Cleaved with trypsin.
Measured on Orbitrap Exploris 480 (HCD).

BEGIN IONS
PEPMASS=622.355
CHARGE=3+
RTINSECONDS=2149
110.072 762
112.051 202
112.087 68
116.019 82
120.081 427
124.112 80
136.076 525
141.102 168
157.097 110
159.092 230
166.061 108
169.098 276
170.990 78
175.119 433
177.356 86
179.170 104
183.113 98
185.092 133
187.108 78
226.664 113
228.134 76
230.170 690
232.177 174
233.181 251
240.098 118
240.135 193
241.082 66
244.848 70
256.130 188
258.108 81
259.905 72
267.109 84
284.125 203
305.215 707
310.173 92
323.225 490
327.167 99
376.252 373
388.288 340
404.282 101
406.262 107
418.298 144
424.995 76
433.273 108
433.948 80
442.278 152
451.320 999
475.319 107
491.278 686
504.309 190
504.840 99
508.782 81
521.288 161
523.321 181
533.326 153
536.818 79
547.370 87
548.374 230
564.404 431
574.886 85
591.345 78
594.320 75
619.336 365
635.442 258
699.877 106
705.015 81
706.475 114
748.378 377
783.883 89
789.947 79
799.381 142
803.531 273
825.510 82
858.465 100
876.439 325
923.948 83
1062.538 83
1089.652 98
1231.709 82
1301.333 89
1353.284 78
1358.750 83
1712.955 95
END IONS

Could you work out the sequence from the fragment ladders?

The precursor m/z of 622.355 at charge 3+ translates to a neutral mass of 1864.043 Da.

y-ion ladder, read starting at the C-terminus, from H2O plus a proton (19.018):
y1 451.320: +432.302 = K(+304.21)
y2 564.404: +113.084 = L/I
y3 635.442: +71.038 = A
y4 706.475: +71.033 = A
y5 803.531: +97.056 = P
Whole peptide (MH+) minus the last y ion: 1061.52 = an unassigned stretch

b ions read from the N-terminal end; the starting point is a proton (1.007):
b1 376.252: +375.245 = A with the terminal +304.21
b2 491.278: +115.026 = D
b3 619.336: +128.058 = Q
b4 748.378: +129.042 = E
b5 876.439: +128.061 = Q
b(n) 1062.538: +186.099 = a gap, perhaps W, or S + V

These steps get as far as [TMTpro]-ADQEQ{186.099}PAALK[TMTpro], leaving the gaps open. Each L may be isoleucine.

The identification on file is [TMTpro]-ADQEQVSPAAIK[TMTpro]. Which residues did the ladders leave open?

VS accounts for the 186.099 gap (calc. 186.100).
Whole peptide: calculated 1864.055 Da, measured 1864.043.

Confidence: 99%
Fragment matches:
240.135	int PAA
256.130	int SPA
305.215	tag ion
327.167	int SPAA
376.252	b1
451.320	y1
491.278	b2
564.404	y2
591.345	a3
619.336	b3
635.442	y3
706.475	y4
748.378	b4
803.531	y5
876.439	b5
1062.538	b7